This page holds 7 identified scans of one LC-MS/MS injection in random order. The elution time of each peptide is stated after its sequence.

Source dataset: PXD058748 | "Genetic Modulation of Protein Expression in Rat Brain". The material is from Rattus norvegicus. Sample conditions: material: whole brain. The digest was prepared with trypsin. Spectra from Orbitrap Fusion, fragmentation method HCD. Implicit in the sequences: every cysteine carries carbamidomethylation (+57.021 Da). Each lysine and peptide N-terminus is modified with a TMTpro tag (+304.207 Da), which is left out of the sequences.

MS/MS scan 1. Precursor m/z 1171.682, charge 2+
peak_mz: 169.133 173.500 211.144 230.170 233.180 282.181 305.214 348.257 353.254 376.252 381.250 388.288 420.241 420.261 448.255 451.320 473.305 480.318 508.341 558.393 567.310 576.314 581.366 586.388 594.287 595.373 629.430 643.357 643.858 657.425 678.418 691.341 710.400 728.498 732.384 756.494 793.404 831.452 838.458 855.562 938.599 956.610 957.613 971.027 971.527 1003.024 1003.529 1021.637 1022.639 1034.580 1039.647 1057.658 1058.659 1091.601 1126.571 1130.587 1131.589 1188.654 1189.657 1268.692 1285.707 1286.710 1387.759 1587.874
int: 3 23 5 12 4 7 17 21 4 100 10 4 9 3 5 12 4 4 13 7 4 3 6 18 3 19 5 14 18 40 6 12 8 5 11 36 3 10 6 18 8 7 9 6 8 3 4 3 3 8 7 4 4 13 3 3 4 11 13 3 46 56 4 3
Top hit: APLAVVTTPPGPVQDSGK (confident)
Assigned peaks: 211.144: int PL, 282.181: int PLA, 305.214: intact tag, 348.257: a1, 376.252: b1, 381.250: int PLAV, 448.255: int PPGPV, 451.320: y1, 473.305: b2, 480.318: int PLAVV, 508.341: y2, 558.393: a3, 576.314: int PPGPVQ, 581.366: int PLAVVT, 586.388: b3, 594.287: int PGPVQD, 595.373: y3, 629.430: a4, 643.357: y10²⁺, 643.858: y10²⁺ isotope, 657.425: b4, 710.400: y4, 728.498: a5, 756.494: b5, 838.458: y5, 855.562: b6, 938.599: b7-H2O, 956.610: b7, 1034.580: y7, 1039.647: b8-H2O, 1057.658: b8, 1058.659: b8 isotope, 1091.601: y8, 1188.654: y9, 1189.657: y9 isotope, 1268.692: y10-NH3, 1285.707: y10, 1286.710: y10 isotope
Retention time: 65.9 min

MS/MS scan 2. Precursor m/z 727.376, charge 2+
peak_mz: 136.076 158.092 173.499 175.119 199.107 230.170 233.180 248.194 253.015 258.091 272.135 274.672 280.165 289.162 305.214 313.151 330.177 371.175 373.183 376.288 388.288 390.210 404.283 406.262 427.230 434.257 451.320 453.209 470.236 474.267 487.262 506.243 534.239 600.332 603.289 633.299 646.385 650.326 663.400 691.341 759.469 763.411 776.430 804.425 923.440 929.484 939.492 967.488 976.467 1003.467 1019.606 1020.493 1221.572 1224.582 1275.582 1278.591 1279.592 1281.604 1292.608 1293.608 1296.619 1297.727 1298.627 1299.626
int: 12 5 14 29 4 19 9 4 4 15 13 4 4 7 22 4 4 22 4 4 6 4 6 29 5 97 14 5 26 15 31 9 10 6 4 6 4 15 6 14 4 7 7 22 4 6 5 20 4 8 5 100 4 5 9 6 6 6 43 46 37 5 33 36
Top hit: EPCLYPTNR (confident)
Assigned peaks: 136.076: imm(Y), 158.092: y1-NH3, 175.119: y1, 199.107: int PT, 258.091: int PC, 272.135: y2-NH3, 289.162: y2, 305.214: intact tag, 313.151: int PTN, 371.175: int PCL, 373.183: y3-NH3, 390.210: y3, 406.262: a1, 434.257: b1, 470.236: y4-NH3, 487.262: y4, 534.239: int PCLY, 633.299: y5-NH3, 650.326: y5, 691.341: b3, 763.411: y6, 776.430: a4, 804.425: b4, 923.440: y7, 939.492: a5, 967.488: b5, 1003.467: y8-NH3, 1020.493: y8
Retention time: 28.7 min

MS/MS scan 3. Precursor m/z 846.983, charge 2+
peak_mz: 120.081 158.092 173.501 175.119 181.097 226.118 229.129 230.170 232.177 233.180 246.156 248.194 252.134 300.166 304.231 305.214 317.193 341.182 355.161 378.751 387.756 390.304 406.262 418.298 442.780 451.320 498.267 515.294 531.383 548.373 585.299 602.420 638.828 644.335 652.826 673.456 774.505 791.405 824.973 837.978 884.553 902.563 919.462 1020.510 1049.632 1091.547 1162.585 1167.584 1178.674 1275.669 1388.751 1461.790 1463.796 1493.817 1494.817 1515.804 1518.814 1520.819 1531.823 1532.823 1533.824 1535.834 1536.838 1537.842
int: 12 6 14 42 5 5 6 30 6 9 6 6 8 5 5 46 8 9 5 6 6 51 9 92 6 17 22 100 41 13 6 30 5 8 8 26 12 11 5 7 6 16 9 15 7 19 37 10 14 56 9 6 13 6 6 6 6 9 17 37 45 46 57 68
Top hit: ILAATQFEPTAAR (confident)
Assigned peaks: 120.081: imm(F), 158.092: y1-NH3, 175.119: y1, 229.129: y2-NH3, 246.156: y2, 300.166: y3-NH3, 305.214: intact tag, 317.193: y3, 341.182: int PTAA, 390.304: a1, 418.298: b1, 498.267: y5-NH3, 515.294: y5, 531.383: b2, 602.420: b3, 644.335: y6, 673.456: b4, 774.505: b5, 791.405: y7, 837.978: precursor-H2O²⁺, 884.553: b6-H2O, 902.563: b6, 919.462: y8, 1020.510: y9, 1049.632: b7, 1091.547: y10, 1162.585: y11, 1178.674: b8, 1275.669: y12
Retention time: 62.3 min

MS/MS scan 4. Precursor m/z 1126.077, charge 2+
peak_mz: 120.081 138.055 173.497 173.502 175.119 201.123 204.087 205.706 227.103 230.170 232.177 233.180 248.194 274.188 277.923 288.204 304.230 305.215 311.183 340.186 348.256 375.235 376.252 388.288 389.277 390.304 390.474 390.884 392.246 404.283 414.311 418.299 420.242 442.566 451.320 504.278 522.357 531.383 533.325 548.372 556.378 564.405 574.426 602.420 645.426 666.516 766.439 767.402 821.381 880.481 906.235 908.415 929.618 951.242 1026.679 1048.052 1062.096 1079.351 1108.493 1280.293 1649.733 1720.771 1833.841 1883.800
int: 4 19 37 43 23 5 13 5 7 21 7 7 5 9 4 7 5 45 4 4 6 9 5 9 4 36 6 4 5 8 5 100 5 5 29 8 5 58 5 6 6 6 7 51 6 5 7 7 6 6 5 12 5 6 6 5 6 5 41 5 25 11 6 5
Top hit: LLAPELSDAESMGEETVR (confident)
Assigned peaks: 175.119: y1, 201.123: int LS, 227.103: int PE, 274.188: y2, 305.215: intact tag, 340.186: int PEL, 375.235: y3, 390.304: a1, 418.299: b1, 504.278: y4, 531.383: b2, 574.426: a3, 602.420: b3, 821.381: y7, 908.415: y8, 1108.493: y10, 1649.733: y15, 1720.771: y16, 1833.841: y17
Retention time: 82.0 min

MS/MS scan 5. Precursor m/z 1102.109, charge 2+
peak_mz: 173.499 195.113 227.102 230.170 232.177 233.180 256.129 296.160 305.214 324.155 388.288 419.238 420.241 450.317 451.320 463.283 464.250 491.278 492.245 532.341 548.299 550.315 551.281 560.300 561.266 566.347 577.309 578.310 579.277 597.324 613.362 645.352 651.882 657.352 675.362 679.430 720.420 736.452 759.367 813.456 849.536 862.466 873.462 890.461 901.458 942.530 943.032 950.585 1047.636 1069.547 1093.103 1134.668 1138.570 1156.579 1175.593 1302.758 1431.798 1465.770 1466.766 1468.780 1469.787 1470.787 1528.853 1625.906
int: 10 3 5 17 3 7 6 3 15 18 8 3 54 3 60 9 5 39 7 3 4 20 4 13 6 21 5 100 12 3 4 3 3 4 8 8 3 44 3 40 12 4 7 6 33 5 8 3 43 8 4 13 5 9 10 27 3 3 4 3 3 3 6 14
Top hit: DASPPEPASPTIGLDK (confident)
Assigned peaks: 195.113: int PP, 227.102: int PE, 256.129: int ASP, 305.214: intact tag, 324.155: int PPE, 420.241: b1, 451.320: y1, 463.283: a2, 491.278: b2, 492.245: int PPEPA, 550.315: a3, 560.300: b3-H2O, 566.347: y2, 578.310: b3, 579.277: int PPEPAS, 597.324: int PTIGLD, 651.882: y10²⁺, 657.352: b4-H2O, 675.362: b4, 679.430: y3, 736.452: y4, 813.456: y13²⁺, 849.536: y5, 873.462: a6, 901.458: b6, 950.585: y6, 1047.636: y7, 1069.547: b8, 1093.103: precursor-H2O²⁺, 1134.668: y8, 1138.570: b9-H2O, 1156.579: b9, 1302.758: y10, 1431.798: y11, 1528.853: y12, 1625.906: y13
Retention time: 51.2 min

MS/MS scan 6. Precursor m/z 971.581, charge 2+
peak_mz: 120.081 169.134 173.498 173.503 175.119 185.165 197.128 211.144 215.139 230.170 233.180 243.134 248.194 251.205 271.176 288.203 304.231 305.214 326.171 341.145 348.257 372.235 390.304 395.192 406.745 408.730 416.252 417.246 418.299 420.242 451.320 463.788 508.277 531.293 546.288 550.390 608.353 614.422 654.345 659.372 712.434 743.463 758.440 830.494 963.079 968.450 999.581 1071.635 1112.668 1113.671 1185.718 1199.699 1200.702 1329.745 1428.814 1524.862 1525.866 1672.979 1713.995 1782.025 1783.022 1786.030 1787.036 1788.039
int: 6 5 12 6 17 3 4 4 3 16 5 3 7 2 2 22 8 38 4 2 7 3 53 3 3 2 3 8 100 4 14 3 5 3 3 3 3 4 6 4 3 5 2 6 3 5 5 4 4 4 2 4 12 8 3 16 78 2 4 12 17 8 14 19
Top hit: LPVESIQIVLEELR (confident)
Assigned peaks: 169.134: int PV-CO, 175.119: y1, 197.128: int PV, 215.139: int LE-CO, 243.134: int LE, 271.176: y2-NH3, 288.203: y2, 305.214: intact tag, 326.171: int PVE, 390.304: a1, 417.246: y3, 418.299: b1, 546.288: y4, 614.422: b3, 654.345: int PVESIQ, 659.372: y5, 743.463: b4, 758.440: y6, 830.494: b5, 999.581: y8, 1071.635: b7, 1112.668: y9, 1113.671: y9 isotope, 1199.699: y10, 1524.862: y13
Retention time: 100.7 min

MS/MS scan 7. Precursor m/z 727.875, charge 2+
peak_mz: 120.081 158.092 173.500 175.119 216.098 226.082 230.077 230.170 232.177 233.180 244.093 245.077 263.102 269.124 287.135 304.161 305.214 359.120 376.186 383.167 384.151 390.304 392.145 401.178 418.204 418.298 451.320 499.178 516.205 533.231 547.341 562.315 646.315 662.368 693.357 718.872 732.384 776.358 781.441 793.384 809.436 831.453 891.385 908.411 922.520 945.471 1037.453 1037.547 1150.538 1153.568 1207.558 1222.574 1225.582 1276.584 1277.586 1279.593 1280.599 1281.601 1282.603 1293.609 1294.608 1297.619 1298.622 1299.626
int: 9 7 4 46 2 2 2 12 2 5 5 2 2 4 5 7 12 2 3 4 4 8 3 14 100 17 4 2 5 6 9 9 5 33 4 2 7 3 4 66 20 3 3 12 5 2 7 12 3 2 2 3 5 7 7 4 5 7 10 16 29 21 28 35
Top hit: LEDFLDNER (confident)
Assigned peaks: 120.081: imm(F), 158.092: y1-NH3, 175.119: y1, 216.098: int NE-CO, 226.082: int NE-H2O, 230.077: int DN, 244.093: int NE, 245.077: int ED, 263.102: int DF, 287.135: y2-NH3, 304.161: y2, 305.214: intact tag, 359.120: int DNE, 376.186: int DFL, 390.304: a1, 392.145: int EDF, 401.178: y3-NH3, 418.204: y3, 418.298: b1, 516.205: y4-NH3, 533.231: y4, 547.341: b2, 646.315: y5, 662.368: b3, 718.872: precursor-H2O²⁺, 776.358: y6-NH3, 781.441: a4, 793.384: y6, 809.436: b4, 891.385: y7-NH3, 908.411: y7, 922.520: b5, 1037.453: y8, 1037.547: b6
Retention time: 63.3 min